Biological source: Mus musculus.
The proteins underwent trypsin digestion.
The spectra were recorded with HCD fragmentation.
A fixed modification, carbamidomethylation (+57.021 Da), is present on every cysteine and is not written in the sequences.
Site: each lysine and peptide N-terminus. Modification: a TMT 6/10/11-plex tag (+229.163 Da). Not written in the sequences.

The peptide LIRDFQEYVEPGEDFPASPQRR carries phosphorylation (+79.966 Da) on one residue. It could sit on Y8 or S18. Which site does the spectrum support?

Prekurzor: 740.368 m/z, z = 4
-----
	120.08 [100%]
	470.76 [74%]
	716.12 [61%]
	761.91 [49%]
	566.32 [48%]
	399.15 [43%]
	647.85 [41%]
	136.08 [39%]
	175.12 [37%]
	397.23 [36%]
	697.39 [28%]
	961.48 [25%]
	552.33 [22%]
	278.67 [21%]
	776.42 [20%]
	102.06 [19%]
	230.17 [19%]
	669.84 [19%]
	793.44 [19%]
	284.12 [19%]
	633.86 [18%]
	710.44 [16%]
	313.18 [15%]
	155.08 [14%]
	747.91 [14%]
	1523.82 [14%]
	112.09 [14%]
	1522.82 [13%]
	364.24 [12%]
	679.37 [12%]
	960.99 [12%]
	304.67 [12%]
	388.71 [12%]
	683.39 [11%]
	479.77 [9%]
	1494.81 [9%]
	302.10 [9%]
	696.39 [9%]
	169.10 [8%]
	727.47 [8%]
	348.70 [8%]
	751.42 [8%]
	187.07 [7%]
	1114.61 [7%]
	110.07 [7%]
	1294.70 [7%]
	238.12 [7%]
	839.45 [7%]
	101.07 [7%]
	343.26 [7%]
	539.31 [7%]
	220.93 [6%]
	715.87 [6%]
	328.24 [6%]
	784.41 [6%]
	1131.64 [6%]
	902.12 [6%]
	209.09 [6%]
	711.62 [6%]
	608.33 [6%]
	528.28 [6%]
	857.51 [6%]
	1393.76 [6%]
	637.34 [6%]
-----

When tested against b8++ at 647.85, b9++ at 697.39 and b10++ at 761.91, the placement at S18 holds and the placement at Y8 does not. S18 is the modified position, so the peptide reads LIRDFQEYVEPGEDFPAS(ph)PQRR.

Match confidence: confident, 99%
Ion assignments:
  101.07 imm Q
  102.06 imm E
  112.09 imm R-NH3
  120.08 imm F
  136.08 imm Y
  155.08 int(PG)
  169.10 int(PA)
  175.12 y1
  187.07 int(GE)
  230.17 intact tag
  278.67 y4++
  284.12 int(EPG)
  302.10 int(GED)
  313.18 y5-H3PO4++
  343.26 b1
  348.70 y6-H3PO4++
  364.24 b4++
  397.23 y7-H3PO4++
  399.15 int(PGED)
  470.76 y8-H3PO4++
  528.28 y9-H3PO4++
  539.31 y4-NH3
  566.32 b7++
  647.85 b8++
  669.84 y12-H3PO4++
  696.39 y6-H3PO4
  697.39 b9++
  710.44 b4-NH3
  715.87 precursor-H3PO4++++
  727.47 b4
  761.91 b10++
  793.44 y7-H3PO4
  857.51 b5-NH3
  960.99 b14++
  1114.61 b7-NH3
  1131.64 b7
  1294.70 b8
  1393.76 b9
  1494.81 a10
  1522.82 b10
  1523.82 b10 iso1